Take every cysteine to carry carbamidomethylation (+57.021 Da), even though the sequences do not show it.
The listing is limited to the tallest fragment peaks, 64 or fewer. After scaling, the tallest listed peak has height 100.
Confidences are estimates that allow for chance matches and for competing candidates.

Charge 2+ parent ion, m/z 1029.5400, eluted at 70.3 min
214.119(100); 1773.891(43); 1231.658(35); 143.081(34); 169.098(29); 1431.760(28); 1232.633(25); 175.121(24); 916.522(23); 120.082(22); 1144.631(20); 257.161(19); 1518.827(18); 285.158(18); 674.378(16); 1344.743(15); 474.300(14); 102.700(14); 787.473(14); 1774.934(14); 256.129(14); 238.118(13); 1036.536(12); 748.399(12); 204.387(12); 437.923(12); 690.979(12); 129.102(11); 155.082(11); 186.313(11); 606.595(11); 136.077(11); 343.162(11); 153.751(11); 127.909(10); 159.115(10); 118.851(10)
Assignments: 143.08 [b2] | 155.08 [internal PG] | 169.10 [internal AP] | 175.12 [y1] | 214.12 [b3] | 238.12 [internal PGT-H2O] | 256.13 [internal PGT] | 257.16 [a4] | 285.16 [b4] | 343.16 [internal PGTS] | 474.30 [y4] | 674.38 [y6] | 787.47 [y7] | 916.52 [y8] | 1144.63 [y10] | 1231.66 [y11] | 1344.74 [y12] | 1431.76 [y13] | 1518.83 [y14] | 1773.89 [y17]
Sequence: AAAAPGTSSLSLDEIAESVIR
Assignment confidence: 0.99
Modifications: none; Theoretical neutral mass: 2057.0641 Da; Matched intensity: 70%; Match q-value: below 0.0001; From protein: Methionine aminopeptidase 1 (map-1, P9WK21); Neutral mass: 2057.065 Da

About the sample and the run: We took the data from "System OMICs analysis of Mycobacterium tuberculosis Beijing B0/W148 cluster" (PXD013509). The material is from Mycobacterium tuberculosis. Sample details: material: cells; medium: Middlebrook 7H9 with OADC; extract: whole-cell lysate, in-gel trypsin digest. Proteins were subjected to digestion with trypsin. Analysis was carried out on Q Exactive.